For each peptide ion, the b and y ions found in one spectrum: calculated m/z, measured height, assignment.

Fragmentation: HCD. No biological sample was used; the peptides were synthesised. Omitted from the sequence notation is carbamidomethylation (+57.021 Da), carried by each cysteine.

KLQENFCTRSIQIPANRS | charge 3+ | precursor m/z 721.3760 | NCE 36
960.971, 100 (y16^2+)
544.284, 78 (y5)
1017.513, 67 (y17^2+)
896.942, 59 (y15^2+)
832.420, 50 (y14^2+)
775.399, 19 (y13^2+)
701.865, 17 (y12^2+)
242.186, 16 (b2)
657.368, 14 (y6)
785.426, 14 (y7)
753.380, 10 (b12^2+)
272.646, 9 (y5^2+)
370.245, 9 (b3)
621.849, 9 (y11^2+)
985.543, 9 (y9)
262.151, 5 (y2)
447.231, 5 (y4)
689.351, 5 (b11^2+)
106.050, 3 (y1)
376.194, 3 (y3)
499.287, 3 (b4)
571.325, 3 (y10^2+)
589.293, 3 (b9^2+)
632.809, 3 (b10^2+)
809.922, 3 (b13^2+)
613.330, 2 (b5)

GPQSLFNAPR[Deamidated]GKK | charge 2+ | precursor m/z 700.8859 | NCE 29
918.516, 100 (y8)
1118.632, 48 (y10)
332.229, 45 (y3)
586.367, 44 (y5)
771.447, 38 (y7)
1031.600, 28 (y9)
657.404, 21 (y6)
283.140, 19 (b3)
370.172, 19 (b4)
483.256, 19 (b5)
1246.690, 15 (y11)
155.081, 14 (b2)
815.405, 12 (b8)
147.113, 10 (y1)
672.375, 10 (y12^2+)
623.849, 7 (y11^2+)
630.325, 7 (b6)
744.367, 6 (b7)
1069.542, 6 (b10)
1254.659, 2 (b12)

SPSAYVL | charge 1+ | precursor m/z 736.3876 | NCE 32
506.225, 100 (b5)
343.161, 90 (b4)
605.293, 37 (b6)
185.092, 31 (b2)
272.124, 29 (b3)
231.170, 16 (y2)

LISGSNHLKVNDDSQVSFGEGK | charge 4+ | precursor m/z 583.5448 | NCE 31
624.299, 100 (y6)
702.335, 66 (y20^3+)
723.367, 54 (y7)
227.175, 37 (b2)
390.198, 34 (y4)
537.267, 31 (y5)
625.306, 27 (y17^3+)
204.134, 25 (y2)
804.902, 21 (b15^2+)
740.873, 16 (b14^2+)
147.113, 15 (y1)
740.029, 9 (y21^3+)
938.458, 9 (y9)
851.426, 7 (y8)
673.324, 6 (y19^3+)
709.363, 6 (b7)
729.022, 6 (b21^3+)
755.363, 6 (y14^2+)
822.447, 6 (b8)
1053.485, 6 (y10)
312.653, 4 (y6^2+)
333.177, 4 (y3)
880.434, 4 (y16^2+)
937.456, 4 (y17^2+)
362.187, 3 (y7^2+)
469.733, 3 (y9^2+)
572.304, 3 (b6)
639.844, 3 (b12^2+)
1282.555, 3 (y12)
411.727, 1 (b8^2+)
1168.512, 1 (y11)

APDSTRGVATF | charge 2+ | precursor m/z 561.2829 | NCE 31
525.764, 100 (y10^2+)
267.134, 56 (y2)
166.086, 54 (y1)
953.469, 41 (y9)
855.432, 35 (b9)
392.701, 29 (b8^2+)
784.395, 28 (b8)
428.220, 19 (b9^2+)
169.097, 18 (b2)
838.442, 17 (y8)
478.743, 16 (b10^2+)
956.480, 16 (b10)
284.124, 10 (b3)
338.171, 6 (y3)
751.410, 6 (y7)
1050.521, 6 (y10)
371.156, 3 (b4)
628.305, 3 (b6)
650.362, 3 (y6)
685.326, 2 (b7)

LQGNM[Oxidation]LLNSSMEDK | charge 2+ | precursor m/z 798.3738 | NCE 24
1354.598, 100 (y12)
242.150, 66 (b2)
810.330, 35 (y7)
923.414, 28 (y8)
741.832, 23 (y13^2+)
1036.498, 19 (y9)
1183.533, 15 (y10)
262.140, 14 (y2)
696.287, 13 (y6)
560.250, 11 (b5)
677.802, 11 (y12^2+)
299.171, 10 (b3)
391.182, 10 (y3)
413.214, 10 (b4)
673.334, 9 (b6)
1297.576, 9 (y11)
147.113, 8 (y1)
1334.608, 7 (b12)
522.223, 6 (y4)
786.418, 6 (b7)
1449.635, 6 (b13)
900.461, 5 (b8)
592.270, 4 (y10^2+)
609.255, 4 (y5)

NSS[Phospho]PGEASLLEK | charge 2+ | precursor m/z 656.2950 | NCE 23
943.509, 100 (y9)
369.081, 42 (b3)
660.393, 33 (y6)
472.258, 25 (y9^2+)
599.274, 25 (y11^2+)
202.082, 23 (b2)
1110.508, 18 (y10)
389.239, 14 (y3)
276.155, 13 (y2)
589.356, 12 (y5)
555.758, 11 (y10^2+)
147.113, 10 (y1)
789.435, 10 (y7)
652.197, 8 (b6)
502.324, 6 (y4)
846.457, 6 (y8)
723.234, 5 (b7)
523.155, 4 (b5)

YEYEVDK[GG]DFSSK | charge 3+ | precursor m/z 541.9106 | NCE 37
293.113, 100 (b2)
583.272, 47 (y5)
468.245, 41 (y4)
321.177, 31 (y3)
940.437, 29 (y7)
234.145, 25 (y2)
1039.505, 23 (y8)
825.410, 19 (y6)
147.113, 16 (y1)
456.177, 9 (b3)
1168.548, 9 (y9)
585.219, 5 (b4)
470.722, 4 (y7^2+)
520.256, 3 (y8^2+)
413.209, 2 (y6^2+)